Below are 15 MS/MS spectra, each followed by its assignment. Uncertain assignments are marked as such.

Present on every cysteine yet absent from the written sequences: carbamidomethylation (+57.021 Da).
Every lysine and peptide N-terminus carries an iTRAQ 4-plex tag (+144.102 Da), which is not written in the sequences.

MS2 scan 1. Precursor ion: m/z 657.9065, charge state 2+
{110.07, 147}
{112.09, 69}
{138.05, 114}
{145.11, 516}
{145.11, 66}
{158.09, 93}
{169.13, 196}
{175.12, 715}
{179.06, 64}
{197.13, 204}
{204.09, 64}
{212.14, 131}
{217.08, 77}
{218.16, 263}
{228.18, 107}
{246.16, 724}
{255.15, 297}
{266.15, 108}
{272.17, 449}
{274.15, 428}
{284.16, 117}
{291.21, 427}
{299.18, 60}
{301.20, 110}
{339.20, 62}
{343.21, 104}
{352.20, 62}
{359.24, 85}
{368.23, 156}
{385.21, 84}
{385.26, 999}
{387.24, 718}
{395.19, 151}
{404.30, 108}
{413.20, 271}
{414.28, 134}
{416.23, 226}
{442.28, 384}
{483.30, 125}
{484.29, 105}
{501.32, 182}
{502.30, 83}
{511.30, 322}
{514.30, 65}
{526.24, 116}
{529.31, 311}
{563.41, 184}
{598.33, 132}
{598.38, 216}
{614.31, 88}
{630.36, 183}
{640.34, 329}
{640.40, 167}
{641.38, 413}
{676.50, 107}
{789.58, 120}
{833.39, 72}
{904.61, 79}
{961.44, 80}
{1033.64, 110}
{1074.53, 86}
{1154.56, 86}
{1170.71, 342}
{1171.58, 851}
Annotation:
291.21: y1
563.41: y2
676.50: y3
789.58: y4
904.61: y5
1033.64: y6
526.24: b3
110.07: imm(H)
145.11: cleaved tag
Top hit: HEDILKK 90%
Mass error: -3.7 ppm
Protein's organism: Mus musculus

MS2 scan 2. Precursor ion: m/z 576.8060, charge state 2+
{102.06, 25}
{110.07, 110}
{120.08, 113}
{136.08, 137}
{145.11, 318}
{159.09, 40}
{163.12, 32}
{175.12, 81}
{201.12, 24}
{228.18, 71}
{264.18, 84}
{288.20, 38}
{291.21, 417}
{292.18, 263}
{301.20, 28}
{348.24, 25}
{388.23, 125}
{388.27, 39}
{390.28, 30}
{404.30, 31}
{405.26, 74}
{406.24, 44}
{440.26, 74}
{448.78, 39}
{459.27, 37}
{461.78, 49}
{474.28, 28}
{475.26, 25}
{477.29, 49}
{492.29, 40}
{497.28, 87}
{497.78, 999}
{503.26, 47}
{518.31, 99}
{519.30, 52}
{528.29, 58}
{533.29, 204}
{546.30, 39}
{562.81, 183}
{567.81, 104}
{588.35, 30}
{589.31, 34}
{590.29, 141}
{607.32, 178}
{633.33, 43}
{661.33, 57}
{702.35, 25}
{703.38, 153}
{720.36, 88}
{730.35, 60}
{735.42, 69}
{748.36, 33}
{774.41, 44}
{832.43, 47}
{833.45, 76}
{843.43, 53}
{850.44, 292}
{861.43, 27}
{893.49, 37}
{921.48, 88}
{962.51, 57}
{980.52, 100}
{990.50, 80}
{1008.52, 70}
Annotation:
291.21: y1
405.26: y2
492.29: y3
607.32: y4
459.27: b3
546.30: b4
661.33: b5
748.36: b6
388.23: y2-NH3
474.28: y3-H2O
475.26: y3-NH3
589.31: y4-H2O
590.29: y4-NH3
528.29: b4-H2O
730.35: b6-H2O
518.31: a4
633.33: a5
720.36: a6
567.81: precursor-H2O(2+)
145.11: cleaved tag
Top hit: NLSSDSNK 35% or NLSDSSNK 20% or anything else 45%

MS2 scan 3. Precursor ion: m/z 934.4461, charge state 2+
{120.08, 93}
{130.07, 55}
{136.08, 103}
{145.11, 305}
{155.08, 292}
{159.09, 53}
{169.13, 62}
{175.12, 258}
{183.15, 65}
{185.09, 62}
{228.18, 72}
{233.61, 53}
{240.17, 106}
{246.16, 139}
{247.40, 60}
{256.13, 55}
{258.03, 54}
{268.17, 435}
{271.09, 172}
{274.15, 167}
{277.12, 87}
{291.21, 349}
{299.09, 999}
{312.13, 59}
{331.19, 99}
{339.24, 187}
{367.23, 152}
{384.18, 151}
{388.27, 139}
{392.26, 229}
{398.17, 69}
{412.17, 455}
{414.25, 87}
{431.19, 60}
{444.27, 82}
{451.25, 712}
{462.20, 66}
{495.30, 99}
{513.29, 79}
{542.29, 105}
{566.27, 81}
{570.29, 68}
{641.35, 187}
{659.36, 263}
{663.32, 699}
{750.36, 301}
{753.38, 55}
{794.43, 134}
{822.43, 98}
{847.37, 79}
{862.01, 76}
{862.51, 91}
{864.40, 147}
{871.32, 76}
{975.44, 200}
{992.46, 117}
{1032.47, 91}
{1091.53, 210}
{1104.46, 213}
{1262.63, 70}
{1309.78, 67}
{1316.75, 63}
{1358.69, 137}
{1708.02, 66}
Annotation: none made
Top hit: no reliable match

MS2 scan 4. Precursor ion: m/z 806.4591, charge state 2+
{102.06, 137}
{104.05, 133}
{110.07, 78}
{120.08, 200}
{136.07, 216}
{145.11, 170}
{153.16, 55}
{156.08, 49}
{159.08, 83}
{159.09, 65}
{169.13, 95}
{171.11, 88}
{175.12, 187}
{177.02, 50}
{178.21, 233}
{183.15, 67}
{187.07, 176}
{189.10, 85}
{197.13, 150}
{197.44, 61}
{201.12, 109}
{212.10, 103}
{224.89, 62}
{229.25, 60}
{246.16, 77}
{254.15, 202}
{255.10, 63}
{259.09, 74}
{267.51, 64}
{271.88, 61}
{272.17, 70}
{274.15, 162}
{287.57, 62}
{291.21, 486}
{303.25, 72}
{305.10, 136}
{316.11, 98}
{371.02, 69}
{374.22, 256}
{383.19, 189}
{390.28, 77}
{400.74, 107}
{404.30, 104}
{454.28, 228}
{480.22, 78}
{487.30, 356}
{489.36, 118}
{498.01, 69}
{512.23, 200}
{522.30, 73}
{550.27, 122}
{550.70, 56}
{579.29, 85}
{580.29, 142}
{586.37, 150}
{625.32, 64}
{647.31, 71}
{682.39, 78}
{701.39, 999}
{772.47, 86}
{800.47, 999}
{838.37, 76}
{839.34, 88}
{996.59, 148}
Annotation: none made
Top hit: not identified

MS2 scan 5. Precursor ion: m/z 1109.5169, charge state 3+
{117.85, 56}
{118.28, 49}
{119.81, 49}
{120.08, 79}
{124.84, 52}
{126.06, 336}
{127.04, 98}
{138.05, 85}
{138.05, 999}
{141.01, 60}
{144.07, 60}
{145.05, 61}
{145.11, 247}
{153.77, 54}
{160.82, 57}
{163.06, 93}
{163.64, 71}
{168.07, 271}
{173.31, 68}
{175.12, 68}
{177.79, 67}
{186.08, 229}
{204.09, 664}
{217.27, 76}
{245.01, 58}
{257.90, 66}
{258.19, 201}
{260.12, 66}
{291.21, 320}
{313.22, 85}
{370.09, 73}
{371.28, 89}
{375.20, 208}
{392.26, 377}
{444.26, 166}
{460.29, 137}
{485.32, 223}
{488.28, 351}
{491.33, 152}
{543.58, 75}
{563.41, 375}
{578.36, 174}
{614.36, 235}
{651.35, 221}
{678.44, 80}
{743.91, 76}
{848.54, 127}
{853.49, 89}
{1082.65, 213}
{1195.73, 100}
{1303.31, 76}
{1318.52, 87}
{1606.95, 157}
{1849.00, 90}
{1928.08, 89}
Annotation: none made
Top hit: not identified

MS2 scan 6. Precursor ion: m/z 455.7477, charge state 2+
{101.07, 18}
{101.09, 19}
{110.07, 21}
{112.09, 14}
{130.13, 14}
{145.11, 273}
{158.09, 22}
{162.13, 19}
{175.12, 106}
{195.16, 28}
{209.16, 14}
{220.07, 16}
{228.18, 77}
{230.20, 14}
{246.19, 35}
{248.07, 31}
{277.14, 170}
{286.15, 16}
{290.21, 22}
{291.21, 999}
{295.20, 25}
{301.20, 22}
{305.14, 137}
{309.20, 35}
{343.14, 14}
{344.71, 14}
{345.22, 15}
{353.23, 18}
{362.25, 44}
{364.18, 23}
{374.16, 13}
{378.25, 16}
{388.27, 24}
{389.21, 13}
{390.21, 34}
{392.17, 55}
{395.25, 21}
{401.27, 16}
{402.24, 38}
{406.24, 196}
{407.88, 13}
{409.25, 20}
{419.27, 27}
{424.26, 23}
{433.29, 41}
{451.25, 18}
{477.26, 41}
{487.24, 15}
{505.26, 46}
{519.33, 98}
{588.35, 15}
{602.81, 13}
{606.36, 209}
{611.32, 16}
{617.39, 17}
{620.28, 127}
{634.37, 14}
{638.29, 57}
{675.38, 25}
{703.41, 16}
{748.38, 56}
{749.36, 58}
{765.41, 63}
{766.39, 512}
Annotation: none made
Top hit: unidentified

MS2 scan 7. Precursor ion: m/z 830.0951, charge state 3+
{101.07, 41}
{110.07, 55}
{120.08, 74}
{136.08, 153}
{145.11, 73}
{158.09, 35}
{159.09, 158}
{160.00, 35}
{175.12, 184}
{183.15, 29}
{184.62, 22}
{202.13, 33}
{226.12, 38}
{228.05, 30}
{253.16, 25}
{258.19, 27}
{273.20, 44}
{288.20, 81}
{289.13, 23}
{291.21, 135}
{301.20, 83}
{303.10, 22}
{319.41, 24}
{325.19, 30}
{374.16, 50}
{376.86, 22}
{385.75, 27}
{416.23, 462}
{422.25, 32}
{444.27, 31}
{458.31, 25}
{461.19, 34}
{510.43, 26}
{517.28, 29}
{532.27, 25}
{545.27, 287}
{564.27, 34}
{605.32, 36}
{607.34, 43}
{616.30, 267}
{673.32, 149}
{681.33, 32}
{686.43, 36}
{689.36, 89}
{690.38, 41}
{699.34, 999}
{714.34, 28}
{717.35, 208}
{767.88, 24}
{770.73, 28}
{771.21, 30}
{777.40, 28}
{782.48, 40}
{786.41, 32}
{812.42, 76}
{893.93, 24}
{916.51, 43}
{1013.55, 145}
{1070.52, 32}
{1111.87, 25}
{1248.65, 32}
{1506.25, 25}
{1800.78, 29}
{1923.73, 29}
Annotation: none made
Top hit: unidentified

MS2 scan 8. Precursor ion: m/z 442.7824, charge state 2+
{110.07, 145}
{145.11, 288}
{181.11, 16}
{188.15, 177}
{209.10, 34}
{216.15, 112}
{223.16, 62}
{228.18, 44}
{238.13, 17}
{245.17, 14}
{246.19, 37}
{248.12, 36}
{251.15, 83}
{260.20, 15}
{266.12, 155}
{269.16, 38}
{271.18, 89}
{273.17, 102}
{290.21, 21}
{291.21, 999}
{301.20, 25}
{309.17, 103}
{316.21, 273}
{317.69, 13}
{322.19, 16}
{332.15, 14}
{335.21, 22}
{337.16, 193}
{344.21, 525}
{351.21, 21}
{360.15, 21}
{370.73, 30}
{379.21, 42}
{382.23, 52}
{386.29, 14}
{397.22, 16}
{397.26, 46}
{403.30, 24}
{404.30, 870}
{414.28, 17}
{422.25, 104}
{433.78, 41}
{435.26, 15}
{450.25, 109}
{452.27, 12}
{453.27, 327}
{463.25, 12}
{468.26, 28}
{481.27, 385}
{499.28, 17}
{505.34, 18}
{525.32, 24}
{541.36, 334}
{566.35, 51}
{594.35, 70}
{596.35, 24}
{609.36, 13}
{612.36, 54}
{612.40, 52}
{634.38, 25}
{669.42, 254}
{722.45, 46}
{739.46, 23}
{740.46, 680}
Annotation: none made
Top hit: unidentified

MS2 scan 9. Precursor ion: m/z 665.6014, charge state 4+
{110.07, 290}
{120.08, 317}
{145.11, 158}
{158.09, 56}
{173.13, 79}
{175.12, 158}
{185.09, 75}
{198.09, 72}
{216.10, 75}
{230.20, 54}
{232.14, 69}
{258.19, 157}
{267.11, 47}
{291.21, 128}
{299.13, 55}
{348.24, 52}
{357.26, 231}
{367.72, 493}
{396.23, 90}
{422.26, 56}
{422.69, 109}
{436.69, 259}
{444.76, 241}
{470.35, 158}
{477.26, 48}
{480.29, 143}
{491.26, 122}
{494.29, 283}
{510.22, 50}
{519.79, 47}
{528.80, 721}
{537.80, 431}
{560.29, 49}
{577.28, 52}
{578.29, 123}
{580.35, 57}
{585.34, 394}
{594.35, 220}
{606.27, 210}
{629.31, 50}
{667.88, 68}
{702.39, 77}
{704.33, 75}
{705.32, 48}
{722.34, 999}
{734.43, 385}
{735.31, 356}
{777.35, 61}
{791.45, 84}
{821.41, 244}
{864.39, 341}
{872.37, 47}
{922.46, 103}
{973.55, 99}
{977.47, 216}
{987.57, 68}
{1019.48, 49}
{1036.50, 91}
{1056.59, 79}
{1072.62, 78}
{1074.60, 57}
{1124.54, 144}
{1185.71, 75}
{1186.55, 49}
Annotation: none made
Top hit: unassigned

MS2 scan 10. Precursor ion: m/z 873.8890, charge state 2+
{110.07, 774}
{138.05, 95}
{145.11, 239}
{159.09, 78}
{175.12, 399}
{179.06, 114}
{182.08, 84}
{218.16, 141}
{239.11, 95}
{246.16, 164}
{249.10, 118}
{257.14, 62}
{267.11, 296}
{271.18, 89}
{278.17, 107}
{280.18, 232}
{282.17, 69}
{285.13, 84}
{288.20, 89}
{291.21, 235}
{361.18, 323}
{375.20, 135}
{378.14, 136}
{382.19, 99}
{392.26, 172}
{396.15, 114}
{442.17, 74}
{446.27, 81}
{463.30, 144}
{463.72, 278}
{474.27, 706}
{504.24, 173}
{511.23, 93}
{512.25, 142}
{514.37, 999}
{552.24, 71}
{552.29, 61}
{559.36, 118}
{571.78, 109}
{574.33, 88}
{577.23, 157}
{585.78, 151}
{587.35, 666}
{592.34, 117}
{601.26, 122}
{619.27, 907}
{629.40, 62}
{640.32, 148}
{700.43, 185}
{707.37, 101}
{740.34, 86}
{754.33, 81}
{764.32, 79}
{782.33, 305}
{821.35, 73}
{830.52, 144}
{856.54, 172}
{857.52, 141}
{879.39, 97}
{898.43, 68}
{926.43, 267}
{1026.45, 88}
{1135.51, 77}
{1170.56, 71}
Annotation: none made
Top hit: unknown

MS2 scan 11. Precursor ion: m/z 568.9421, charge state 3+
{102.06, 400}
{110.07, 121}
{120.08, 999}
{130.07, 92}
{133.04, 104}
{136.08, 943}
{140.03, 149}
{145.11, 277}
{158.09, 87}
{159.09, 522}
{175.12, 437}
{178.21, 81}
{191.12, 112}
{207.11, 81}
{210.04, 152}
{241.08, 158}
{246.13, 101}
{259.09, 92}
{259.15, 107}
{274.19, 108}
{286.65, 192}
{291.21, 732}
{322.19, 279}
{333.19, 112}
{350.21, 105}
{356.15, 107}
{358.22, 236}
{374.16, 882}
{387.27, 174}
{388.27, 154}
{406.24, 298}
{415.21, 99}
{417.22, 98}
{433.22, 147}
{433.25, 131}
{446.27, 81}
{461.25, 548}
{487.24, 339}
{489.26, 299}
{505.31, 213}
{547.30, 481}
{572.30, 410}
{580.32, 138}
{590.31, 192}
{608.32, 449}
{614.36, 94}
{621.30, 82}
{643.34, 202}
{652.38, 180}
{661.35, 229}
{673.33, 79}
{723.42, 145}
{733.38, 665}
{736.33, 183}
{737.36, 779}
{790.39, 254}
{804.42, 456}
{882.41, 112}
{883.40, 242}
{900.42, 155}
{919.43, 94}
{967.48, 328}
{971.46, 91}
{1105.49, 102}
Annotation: none made
Top hit: unassigned

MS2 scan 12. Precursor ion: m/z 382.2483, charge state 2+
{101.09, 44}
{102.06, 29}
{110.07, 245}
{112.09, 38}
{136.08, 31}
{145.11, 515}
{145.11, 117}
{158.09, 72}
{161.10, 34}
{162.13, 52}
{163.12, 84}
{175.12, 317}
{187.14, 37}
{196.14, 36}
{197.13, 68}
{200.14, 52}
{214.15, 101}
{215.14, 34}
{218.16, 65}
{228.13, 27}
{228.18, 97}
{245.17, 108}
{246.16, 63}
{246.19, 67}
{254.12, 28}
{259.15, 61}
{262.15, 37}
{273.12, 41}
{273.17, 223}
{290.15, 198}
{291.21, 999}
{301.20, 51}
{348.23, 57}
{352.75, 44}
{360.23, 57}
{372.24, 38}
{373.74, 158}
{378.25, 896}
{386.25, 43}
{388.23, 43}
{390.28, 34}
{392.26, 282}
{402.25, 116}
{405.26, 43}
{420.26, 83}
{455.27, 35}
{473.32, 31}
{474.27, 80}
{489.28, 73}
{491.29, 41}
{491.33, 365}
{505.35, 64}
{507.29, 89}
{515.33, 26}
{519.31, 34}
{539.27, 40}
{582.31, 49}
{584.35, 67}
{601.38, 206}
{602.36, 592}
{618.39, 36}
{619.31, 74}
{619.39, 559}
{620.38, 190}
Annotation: none made
Top hit: unknown

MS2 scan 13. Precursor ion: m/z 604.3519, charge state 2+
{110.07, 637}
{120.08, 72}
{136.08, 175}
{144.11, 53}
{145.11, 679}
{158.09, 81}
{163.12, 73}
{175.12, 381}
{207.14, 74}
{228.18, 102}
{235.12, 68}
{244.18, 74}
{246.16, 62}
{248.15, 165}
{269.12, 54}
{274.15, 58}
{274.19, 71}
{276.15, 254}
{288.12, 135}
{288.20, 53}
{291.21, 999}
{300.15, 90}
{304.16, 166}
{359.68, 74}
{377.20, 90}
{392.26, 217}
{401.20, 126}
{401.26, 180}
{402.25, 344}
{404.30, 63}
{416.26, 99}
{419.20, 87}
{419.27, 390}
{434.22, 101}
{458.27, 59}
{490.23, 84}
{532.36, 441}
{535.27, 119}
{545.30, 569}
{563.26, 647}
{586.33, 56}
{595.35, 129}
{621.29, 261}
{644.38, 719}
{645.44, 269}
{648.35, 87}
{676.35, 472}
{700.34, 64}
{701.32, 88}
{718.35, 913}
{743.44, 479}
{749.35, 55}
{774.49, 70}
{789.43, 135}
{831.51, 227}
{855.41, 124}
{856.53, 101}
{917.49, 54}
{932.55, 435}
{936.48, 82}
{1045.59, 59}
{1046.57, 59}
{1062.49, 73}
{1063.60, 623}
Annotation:
291.21: y1
419.27: y2
532.36: y3
645.44: y4
932.55: y7
276.15: b1
563.26: b4
676.35: b5
789.43: b6
917.49: b7
274.19: y1-NH3
401.26: y2-H2O
402.25: y2-NH3
458.27: y7-NH3(2+)
248.15: a1
535.27: a4
648.35: a5
595.35: precursor-H2O(2+)
288.12: internal SEA
401.20: internal SEAI
145.11: cleaved tag
Top hit: MSEAILQK 25% or SMEAILQK 25% or SMAEILQK 5% or anything else 45%

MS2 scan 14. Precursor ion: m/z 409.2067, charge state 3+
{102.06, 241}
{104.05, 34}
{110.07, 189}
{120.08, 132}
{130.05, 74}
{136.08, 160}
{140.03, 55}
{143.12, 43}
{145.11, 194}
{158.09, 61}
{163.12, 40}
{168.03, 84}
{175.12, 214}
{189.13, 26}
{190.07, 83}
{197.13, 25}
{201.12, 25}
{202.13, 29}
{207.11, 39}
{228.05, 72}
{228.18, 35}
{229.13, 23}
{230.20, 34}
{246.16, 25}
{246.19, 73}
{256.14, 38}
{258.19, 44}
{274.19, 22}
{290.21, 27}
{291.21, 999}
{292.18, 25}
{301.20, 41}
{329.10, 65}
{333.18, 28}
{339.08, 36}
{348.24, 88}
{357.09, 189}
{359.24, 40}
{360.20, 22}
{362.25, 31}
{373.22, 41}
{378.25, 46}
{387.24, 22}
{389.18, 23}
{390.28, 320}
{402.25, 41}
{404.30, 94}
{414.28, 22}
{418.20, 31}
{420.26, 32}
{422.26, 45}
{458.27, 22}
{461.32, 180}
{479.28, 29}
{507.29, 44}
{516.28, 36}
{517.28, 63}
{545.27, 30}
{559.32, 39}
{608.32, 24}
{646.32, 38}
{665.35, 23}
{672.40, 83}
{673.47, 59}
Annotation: none made
Top hit: no confident match

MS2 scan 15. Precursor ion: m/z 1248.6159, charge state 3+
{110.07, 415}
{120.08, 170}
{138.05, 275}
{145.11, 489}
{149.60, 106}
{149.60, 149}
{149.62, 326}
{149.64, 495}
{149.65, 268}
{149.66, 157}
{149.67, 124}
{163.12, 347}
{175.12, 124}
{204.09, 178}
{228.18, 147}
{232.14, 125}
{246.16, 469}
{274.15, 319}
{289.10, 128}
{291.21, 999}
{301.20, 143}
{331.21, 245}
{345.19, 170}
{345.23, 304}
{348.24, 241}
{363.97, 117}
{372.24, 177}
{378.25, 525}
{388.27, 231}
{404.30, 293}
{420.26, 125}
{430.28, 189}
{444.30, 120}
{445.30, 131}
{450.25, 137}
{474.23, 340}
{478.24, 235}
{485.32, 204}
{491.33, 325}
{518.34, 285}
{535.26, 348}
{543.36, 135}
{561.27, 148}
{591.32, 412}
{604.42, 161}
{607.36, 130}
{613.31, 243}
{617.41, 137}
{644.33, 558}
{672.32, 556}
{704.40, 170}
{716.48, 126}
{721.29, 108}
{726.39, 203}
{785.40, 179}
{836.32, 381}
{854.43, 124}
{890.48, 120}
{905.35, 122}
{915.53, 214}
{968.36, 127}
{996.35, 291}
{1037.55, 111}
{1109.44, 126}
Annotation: none made
Top hit: not identified

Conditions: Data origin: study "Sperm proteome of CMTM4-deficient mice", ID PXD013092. The sample material stems from Mus musculus. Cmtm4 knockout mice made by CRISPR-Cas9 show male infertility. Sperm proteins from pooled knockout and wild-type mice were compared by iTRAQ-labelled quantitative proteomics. Recorded for this sample: material: sperm; itraq mix: Cmtm4 knockout and wild type. Proteins were proteolysed with trypsin. Recorded on Q Exactive.